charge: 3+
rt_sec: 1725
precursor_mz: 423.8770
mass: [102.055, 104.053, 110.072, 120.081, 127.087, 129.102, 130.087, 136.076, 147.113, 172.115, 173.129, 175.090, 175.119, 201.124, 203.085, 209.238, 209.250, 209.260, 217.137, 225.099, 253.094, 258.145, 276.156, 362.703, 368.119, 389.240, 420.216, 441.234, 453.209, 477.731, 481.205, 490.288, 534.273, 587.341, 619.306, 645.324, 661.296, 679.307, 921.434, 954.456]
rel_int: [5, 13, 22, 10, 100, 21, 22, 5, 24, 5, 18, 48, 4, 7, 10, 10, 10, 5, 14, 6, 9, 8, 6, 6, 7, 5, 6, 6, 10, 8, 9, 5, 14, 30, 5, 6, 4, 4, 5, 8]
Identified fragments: 147.113 = y(1), 276.156 = y(2), 389.240 = y(3), 490.288 = y(4), 587.341 = y(5), 362.703 = y(6)++, 420.216 = y(7)++, 954.456 = y(8), 477.731 = y(8)++, 534.273 = y(9)++, 203.085 = b(2), 129.102 = y(1)-H2O, 130.087 = y(1)-NH3, 258.145 = y(2)-H2O, 175.090 = a(2), 225.099 = int. DH-CO, 253.094 = int. DH, 368.119 = int. DDH, 441.234 = int. PTLE, 481.205 = int. LDDH, 102.055 = immonium E, 104.053 = immonium M, 110.072 = immonium H
Ranking:
1) AMLDDHPTLEK - almost certain, 99%
Theoretical neutral mass: 1268.6071 Da; Error: +1.6 ppm; Backbone bonds with an ion: 9 of 10; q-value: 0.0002; Residues whose order the peaks leave open: A1-M2

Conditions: Taxon: Macrostomum lignano. Footprint, tail tissue or PNA pull-down proteins reduced (DTT), alkylated (iodoacetamide), digested with trypsin, chymotrypsin, V8, LysC or LysN, ZipTip C18 cleanup; nano-HPLC C18 column coupled to Q Exactive. Conditions of this sample: strain: DV1; material: tail tissue; extract: deglycosylated. The proteins underwent trypsin digestion. How were the spectra acquired? On Q Exactive, using HCD.